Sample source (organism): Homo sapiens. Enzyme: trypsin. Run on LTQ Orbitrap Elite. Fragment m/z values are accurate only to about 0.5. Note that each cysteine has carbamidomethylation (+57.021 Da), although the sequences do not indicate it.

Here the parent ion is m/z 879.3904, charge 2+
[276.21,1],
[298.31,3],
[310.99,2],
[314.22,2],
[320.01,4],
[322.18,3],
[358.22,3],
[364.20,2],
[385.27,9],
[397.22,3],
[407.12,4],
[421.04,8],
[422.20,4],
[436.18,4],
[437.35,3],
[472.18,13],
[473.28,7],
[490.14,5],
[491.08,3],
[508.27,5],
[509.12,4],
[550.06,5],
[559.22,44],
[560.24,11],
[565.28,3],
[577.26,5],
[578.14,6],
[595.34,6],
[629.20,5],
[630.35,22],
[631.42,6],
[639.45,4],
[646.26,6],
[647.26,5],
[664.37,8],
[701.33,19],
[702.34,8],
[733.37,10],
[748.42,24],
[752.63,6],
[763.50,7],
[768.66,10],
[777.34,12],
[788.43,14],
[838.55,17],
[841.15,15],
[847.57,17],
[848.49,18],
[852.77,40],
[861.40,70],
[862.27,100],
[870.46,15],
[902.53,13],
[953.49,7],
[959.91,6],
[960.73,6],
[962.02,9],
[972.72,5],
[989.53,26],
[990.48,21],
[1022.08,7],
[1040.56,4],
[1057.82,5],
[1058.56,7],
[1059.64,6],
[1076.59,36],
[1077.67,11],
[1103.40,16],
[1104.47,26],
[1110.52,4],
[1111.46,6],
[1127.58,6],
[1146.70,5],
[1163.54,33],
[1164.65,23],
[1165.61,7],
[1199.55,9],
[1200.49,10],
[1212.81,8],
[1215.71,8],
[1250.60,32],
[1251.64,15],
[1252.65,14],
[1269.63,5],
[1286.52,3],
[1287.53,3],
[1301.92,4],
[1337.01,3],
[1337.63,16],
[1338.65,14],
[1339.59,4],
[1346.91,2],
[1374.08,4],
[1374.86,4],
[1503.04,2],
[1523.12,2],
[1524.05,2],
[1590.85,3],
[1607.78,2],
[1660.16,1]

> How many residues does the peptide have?
Residues: 18.

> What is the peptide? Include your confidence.
GFDTSSSSSNSAASSSFK(+4.03)
Confidence: 0.99

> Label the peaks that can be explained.
298.31: y2
320.01: b3
385.27: y3
472.18: y4
490.14: b5-18
508.27: b5
559.22: y5
560.24: y5 13C
577.26: b6-18
595.34: b6
630.35: y6
631.42: y6 13C
664.37: b7-18
701.33: y7
702.34: y7 13C
777.34: y16^2+
788.43: y8
870.46: prec-18^2+
902.53: y9
953.49: b10-17
989.53: y10
990.48: y10 13C
1058.56: y11-18
1076.59: y11
1077.67: y11 13C
1110.52: b12-18
1111.46: b12-17
1163.54: y12
1164.65: y12 13C
1199.55: b13
1250.60: y13
1251.64: y13 13C
1269.63: b14-17
1286.52: b14
1287.53: b14 13C
1337.63: y14
1338.65: y14 13C
1607.78: b17